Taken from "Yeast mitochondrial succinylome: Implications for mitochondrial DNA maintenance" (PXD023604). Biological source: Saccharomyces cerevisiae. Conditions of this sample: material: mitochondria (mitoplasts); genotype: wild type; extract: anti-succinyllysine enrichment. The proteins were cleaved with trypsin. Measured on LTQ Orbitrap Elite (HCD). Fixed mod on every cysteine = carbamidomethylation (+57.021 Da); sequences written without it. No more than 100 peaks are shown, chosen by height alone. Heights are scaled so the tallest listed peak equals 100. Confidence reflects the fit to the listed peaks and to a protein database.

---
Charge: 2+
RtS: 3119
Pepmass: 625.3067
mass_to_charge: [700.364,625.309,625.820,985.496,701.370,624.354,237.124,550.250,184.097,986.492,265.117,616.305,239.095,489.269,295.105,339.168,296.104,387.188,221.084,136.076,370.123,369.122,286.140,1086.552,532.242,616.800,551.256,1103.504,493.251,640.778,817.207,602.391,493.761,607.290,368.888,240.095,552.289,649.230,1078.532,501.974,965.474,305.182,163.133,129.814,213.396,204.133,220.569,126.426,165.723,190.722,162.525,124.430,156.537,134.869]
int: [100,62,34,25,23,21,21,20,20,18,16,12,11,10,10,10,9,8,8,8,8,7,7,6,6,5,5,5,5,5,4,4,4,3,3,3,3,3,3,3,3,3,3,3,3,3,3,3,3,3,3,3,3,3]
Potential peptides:
1. YTGK(succ)PNPSTGK 0.99
Monoisotopic mass: 1248.5986 Da
Mass error: +0.2 ppm
Intensity explained: 63%
Backbone bonds with an ion: 7 of 10
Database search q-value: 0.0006
Source protein: Isocitrate dehydrogenase [NAD] subunit 2, mitochondrial (IDH2, P28241)
Protein's organism: Saccharomyces cerevisiae
Order taken from the database: G3-K4, P5-N6, P7-S8
Annotated peaks:
- y2 +GK, 204.13
- y3 +T, 305.18
- y5 +PS, 489.27
- y7 +PN, 700.36
- y9 +GK(succ), 985.50
- y9++, 493.25
- y10 +T, 1086.55
- b2 +YT, 265.12
- b4 +GK(succ), 550.25
- b10, 1103.50
- b4-H2O, 532.24
- a2, 237.12
- precursor-H2O++, 616.31
- precursor++, 625.31
- GK(succ) internal, 286.14
- TGK(succ) internal, 387.19
- Imm-Y, 136.08
- b4 13C, 551.26
- y7 13C, 701.37
- y9 13C, 986.49